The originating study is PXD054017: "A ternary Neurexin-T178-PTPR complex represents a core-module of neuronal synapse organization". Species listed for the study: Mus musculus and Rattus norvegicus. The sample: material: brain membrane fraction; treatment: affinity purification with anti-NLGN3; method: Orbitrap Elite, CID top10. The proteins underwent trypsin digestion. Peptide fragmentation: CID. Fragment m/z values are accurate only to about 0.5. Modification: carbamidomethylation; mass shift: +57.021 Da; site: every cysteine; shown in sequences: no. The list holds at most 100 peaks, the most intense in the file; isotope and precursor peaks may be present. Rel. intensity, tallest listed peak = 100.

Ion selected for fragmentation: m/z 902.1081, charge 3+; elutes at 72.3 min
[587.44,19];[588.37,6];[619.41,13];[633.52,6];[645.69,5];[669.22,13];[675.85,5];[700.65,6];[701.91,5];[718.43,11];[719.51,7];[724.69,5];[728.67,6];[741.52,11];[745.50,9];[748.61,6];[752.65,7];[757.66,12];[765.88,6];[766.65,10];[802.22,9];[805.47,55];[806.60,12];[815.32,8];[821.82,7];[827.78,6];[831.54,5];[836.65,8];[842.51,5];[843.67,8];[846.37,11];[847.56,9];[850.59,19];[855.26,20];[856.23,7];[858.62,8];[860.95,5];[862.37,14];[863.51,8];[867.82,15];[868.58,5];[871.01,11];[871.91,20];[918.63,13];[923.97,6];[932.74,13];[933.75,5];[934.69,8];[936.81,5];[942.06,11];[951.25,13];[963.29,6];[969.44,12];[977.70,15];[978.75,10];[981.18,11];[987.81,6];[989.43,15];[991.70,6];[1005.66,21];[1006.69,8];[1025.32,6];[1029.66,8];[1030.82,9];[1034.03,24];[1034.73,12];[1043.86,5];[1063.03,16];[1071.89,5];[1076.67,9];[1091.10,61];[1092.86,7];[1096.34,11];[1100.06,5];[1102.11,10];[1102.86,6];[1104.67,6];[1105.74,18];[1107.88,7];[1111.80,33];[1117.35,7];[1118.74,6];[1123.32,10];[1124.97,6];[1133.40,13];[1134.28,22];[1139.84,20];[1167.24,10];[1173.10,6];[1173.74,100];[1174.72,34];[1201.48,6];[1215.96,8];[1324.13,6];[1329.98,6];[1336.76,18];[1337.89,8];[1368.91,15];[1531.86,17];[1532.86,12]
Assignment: NKVSLTCMVTSFYPASISVEWER (near certain, 99%)
PTMs: only the fixed ones
Molecular formula: C120H186N30O37S2
Monoisotopic mass: 2703.3037 Da
Intensity explained: 37%
Bonds covered: 10 of 22
Measured neutral mass: 2703.302 Da
Annotation:
m/z 587.44: y(10)++
m/z 619.41: y(4)
m/z 669.22: y(11)++
m/z 718.43: y(5)
m/z 757.66: b(13)-H2O++
m/z 766.65: b(13)++
m/z 805.47: y(6)
m/z 806.60: y(6) M+1
m/z 836.65: y(14)++
m/z 850.59: b(15)++
m/z 918.63: y(7)
m/z 934.69: b(8)
m/z 1005.66: y(8)
m/z 1006.69: y(8) M+1
m/z 1034.73: b(19)-H2O++
m/z 1043.86: b(19)++
m/z 1076.67: y(9)
m/z 1173.74: y(10)
m/z 1174.72: y(10) M+1
m/z 1336.76: y(11)
m/z 1337.89: y(11) M+1
m/z 1368.91: b(12)
m/z 1531.86: b(13)
m/z 1532.86: b(13) M+1